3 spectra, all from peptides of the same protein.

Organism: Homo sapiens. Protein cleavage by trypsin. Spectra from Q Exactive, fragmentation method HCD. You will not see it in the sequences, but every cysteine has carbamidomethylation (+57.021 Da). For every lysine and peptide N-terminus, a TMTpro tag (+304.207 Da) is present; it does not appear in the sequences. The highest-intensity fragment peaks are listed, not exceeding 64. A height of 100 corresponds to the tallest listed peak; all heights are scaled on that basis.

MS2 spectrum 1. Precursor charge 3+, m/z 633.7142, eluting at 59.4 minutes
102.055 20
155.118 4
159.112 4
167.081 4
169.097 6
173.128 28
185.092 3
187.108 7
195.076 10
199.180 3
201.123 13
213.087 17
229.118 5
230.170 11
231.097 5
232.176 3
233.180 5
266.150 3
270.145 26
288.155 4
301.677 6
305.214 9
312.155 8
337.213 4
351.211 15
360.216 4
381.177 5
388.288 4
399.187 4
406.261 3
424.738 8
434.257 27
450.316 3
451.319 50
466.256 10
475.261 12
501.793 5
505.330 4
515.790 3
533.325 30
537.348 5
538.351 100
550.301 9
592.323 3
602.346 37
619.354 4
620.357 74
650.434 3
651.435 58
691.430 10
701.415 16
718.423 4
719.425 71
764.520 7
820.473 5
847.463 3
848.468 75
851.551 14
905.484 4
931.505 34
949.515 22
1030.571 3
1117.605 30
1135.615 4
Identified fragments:
451.319	y1
538.351	y2
651.435	y3
764.520	y4
851.551	y5
434.257	b1
533.325	b2
620.357	b3
719.425	b4
848.468	b5
949.515	b6
1135.615	b8
602.346	b3-18
701.415	b4-18
931.505	b6-18
1030.571	b7-18
1117.605	b8-18
406.261	a1
505.330	a2
691.430	a4
820.473	a5
159.112	VS-28 internal
169.097	VS-18 internal
173.128	TV-28 internal
187.108	VS internal
201.123	TV internal
213.087	ET-18 internal
229.118	VE internal
231.097	ET internal
270.145	TVS-18 internal
288.155	TVS internal
102.055	imm E
305.214	cleaved tag
Matches:
* EVSVETVSILSK [almost certain, 99%]

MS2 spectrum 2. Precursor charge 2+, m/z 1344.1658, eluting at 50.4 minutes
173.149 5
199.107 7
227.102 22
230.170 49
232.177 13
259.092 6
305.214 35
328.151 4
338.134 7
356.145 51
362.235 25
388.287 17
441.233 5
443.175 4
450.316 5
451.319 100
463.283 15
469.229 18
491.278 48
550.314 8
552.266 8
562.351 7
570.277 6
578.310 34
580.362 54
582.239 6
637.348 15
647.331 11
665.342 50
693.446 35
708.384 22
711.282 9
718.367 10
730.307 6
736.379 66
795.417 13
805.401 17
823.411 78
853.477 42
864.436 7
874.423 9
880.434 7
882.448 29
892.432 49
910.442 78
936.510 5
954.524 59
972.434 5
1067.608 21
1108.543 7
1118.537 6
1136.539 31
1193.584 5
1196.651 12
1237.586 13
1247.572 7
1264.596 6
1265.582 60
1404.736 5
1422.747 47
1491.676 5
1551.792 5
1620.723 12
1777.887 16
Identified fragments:
451.319	y1
580.362	y2
693.446	y3
853.477	y4
954.524	y5
1067.608	y6
1196.651	y7
1422.747	y9
1551.792	y10
1777.887	y12
362.235	b1
491.278	b2
578.310	b3
665.342	b4
736.379	b5
823.411	b6
910.442	b7
1136.539	b9
1265.582	b10
1491.676	b12
1620.723	b13
562.351	y2-18
936.510	y5-18
1404.736	y9-18
880.434	y12-18^2+
647.331	b4-18
718.367	b5-18
805.401	b6-18
892.432	b7-18
1118.537	b9-18
1247.572	b10-18
463.283	a2
550.314	a3
637.348	a4
708.384	a5
795.417	a6
882.448	a7
1108.543	a9
1237.586	a10
199.107	PE-28 internal
227.102	PE internal
259.092	EE internal
338.134	PEE-18 internal
356.145	PEE internal
443.175	SPEE internal
469.229	PEEI internal
570.277	PEEIT internal
582.239	PEEPE internal
711.282	PEEPEE internal
730.307	PEEITC internal
305.214	cleaved tag
Matches:
* GESSASSPEEPEEITCLEK [almost certain, 99%]

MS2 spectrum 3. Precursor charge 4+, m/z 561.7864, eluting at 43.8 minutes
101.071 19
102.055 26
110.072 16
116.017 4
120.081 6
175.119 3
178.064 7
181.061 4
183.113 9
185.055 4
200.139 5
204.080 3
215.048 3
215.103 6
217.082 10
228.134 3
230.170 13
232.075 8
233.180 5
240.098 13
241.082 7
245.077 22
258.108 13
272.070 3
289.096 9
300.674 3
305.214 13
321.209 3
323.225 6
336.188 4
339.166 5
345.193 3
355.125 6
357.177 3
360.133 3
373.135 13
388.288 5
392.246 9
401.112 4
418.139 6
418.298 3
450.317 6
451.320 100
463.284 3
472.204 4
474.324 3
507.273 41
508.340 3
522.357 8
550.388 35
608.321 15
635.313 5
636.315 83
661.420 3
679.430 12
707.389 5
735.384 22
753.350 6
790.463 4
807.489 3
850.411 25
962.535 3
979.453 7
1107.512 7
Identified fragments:
451.320	y1
550.388	y2
679.430	y3
807.489	y4
392.246	b1
507.273	b2
636.315	b3
735.384	b4
850.411	b5
979.453	b6
1107.512	b7
661.420	y3-18
790.463	y4-17
608.321	a3
707.389	a4
200.139	QV-28 internal
204.080	AC-28 internal
215.103	VD internal
217.082	DE-28 internal
228.134	QV internal
232.075	AC internal
240.098	EQ-18 internal
245.077	DE internal
258.108	EQ internal
289.096	CQ internal
339.166	EQV-18 internal
355.125	DEQ-18 internal
357.177	EQV internal
360.133	ACQ internal
373.135	DEQ internal
418.139	CQE internal
472.204	VDEQ internal
101.071	imm Q
102.055	imm E
305.214	cleaved tag
Matches:
* SDEVDEQVACQEVK [almost certain, 99%]

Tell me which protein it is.
A-kinase anchor protein 12 (AKAP12, Q02952).